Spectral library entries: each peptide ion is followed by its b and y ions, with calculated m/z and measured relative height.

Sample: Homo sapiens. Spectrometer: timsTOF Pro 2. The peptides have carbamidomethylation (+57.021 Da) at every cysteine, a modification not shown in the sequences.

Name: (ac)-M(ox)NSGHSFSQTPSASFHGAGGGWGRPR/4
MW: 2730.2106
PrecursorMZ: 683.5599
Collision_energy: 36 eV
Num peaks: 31
391.1282 15 b3
453.6742 11 b8^2
457.2412 16 y9^2
485.2943 17 y4
485.7519 19 y10^2
517.7034 10 b9^2
554.2814 16 y11^2
568.2273 24 b10^2
585.2086 8 b5
627.8156 16 y12^2
671.3316 20 y13^2
672.2406 12 b6
706.8502 31 y14^2
728.3951 11 y6
750.3661 65 y15^2
785.4165 14 y7
798.8926 100 y16^2
819.3090 6 b7
842.4380 20 y8
849.4164 41 y17^2
906.3411 3 b8
913.4457 15 y18^2
913.4751 8 y9
956.9617 15 y19^2
970.4966 2 y10
1030.4958 9 y20^2
1034.3997 14 b9
1074.0120 11 y21^2
1107.5555 7 y11
1135.4473 8 b10
1412.6930 8 y14

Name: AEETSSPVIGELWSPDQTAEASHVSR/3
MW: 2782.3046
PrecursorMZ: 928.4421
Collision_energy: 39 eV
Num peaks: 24
330.1296 7 b3
431.1772 59 b4
518.2093 58 b5
585.3104 39 y5
605.2413 14 b6
649.3102 82 y12^2
692.8262 70 y13^2
785.8658 52 y14^2
801.3625 17 b8
842.4079 38 y15^2
856.4272 26 y8
914.4465 45 b9
935.4399 51 y17^2
991.9819 80 y18^2
1085.5334 26 y10
1090.0426 100 y20^2
1133.5586 55 y21^2
1177.0746 49 y22^2
1200.5603 18 y11
1213.5947 48 b12
1227.5984 80 y23^2
1261.5878 44 b24^2
1356.6410 36 y25^2
1384.6451 6 y13

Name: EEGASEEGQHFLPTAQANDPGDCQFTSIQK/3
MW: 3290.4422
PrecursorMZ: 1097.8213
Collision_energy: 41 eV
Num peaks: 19
475.2875 78 y4
576.3351 63 y5
592.2742 8 y10^2
640.8006 91 y11^2
698.3141 59 y12^2
723.4036 8 y6
732.2682 64 b7
756.8337 88 b14^2
891.9001 95 b17^2
948.9216 63 b18^2
989.4522 75 y18^2
1006.4351 79 b19^2
1011.4928 63 y8
1280.5979 62 y23^2
1314.5597 100 b12
1395.6208 45 y12
1509.1464 70 b28^2
1509.6638 17 y13
1512.6602 67 b14

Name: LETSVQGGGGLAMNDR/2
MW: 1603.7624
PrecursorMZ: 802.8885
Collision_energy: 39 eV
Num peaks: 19
243.1339 99 b2
404.1888 67 y3
431.2137 53 b4
530.2820 63 b5
535.2293 53 y4
606.2664 86 y5
658.3406 54 b6
715.3621 85 b7
776.3719 72 y7
829.4050 46 b9
833.3934 33 y8
886.4265 16 b10
890.4149 73 y9
947.4363 100 y10
999.5106 46 b11
1075.4949 57 y11
1174.5634 40 y12
1261.5953 7 y13
1362.6431 32 y14

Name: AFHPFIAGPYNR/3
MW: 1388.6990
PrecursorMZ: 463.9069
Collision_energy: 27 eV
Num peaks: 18
275.1426 82 y4^2
289.1619 80 y2
356.1717 100 b3
421.2214 55 b8^2
452.2252 28 y3
453.2245 43 b4
549.2780 61 y4
551.2795 42 b10^2
600.2929 87 b5
606.2994 65 y5
608.3009 51 b11^2
677.3365 43 y6
713.3770 45 b6
784.4141 28 b7
790.4206 17 y7
841.4355 31 b8
937.4890 12 y8
938.4883 25 b9

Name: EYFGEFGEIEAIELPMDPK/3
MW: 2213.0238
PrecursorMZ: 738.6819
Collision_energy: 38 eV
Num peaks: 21
244.1656 93 y2
293.1132 38 b2
359.1925 23 y3
440.1816 49 b3
471.7519 66 y8^2
490.2330 46 y4
587.2858 43 y5
626.2457 72 b5
700.3698 52 y6
773.3141 100 b6
829.4124 69 y7
830.3356 62 b7
942.4965 70 y8
959.3781 61 b8
961.4662 18 y17^2
1013.5336 57 y9
1072.4622 13 b9
1142.5762 46 y10
1201.5048 34 b10
1255.6603 28 y11
1272.5419 27 b11

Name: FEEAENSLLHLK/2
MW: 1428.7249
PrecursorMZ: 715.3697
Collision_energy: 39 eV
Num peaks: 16
260.1969 52 y2
277.1183 100 b2
397.2558 44 y3
406.1609 40 b3
477.1980 24 b4
510.3398 45 y4
606.2406 50 b5
623.4239 27 y5
710.4559 43 y6
807.3156 25 b7
824.4988 19 y7
953.5414 29 y8
1024.5786 55 y9
1153.6212 52 y10
1170.5426 31 b10
1282.6637 16 y11

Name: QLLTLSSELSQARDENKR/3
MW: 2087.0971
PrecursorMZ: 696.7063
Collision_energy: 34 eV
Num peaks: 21
242.1499 8 b2
303.2139 10 y2
355.2340 31 b3
409.2174 8 y6^2
444.7359 11 y7^2
456.2816 11 b4
508.7652 11 y8^2
546.2994 8 y4
552.2812 9 y9^2
569.3657 9 b5
608.8233 6 y10^2
656.3978 10 b6
673.3445 9 y11^2
716.8606 54 y12^2
760.3766 100 y13^2
816.9186 46 y14^2
817.4275 19 y6
867.4424 65 y15^2
923.9845 66 y16^2
957.5000 9 b17^2
980.5266 10 y17^2

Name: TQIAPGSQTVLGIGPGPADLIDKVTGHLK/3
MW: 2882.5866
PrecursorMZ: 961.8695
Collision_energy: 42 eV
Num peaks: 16
343.1976 94 b3
414.2347 64 b4
703.9037 98 y13^2
780.9409 97 y15^2
782.4883 73 y7
809.4516 93 y16^2
894.5043 80 y18^2
897.5153 50 y8
951.0464 62 y19^2
1051.1044 74 y21^2
1096.5997 54 b11
1115.1337 9 y22^2
1187.1604 100 y24^2
1235.6869 71 y25^2
1271.2054 81 y26^2
1327.7474 42 y27^2

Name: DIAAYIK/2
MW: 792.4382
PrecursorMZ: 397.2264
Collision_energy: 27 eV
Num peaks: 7
260.1969 65 y2
300.1554 63 b3
423.2602 68 y3
494.2973 100 y4
565.3344 96 y5
647.3399 45 b6
678.4185 68 y6

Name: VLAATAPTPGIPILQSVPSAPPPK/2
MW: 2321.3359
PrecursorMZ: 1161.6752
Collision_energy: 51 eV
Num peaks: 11
438.2711 100 y4
509.3082 45 y5
527.3188 36 b6
693.3930 52 y7
725.4192 37 b8
792.4614 48 y8
992.5775 31 b11
1007.5520 11 y10
1233.7201 25 y12
1330.7729 27 y13
1597.9312 21 y16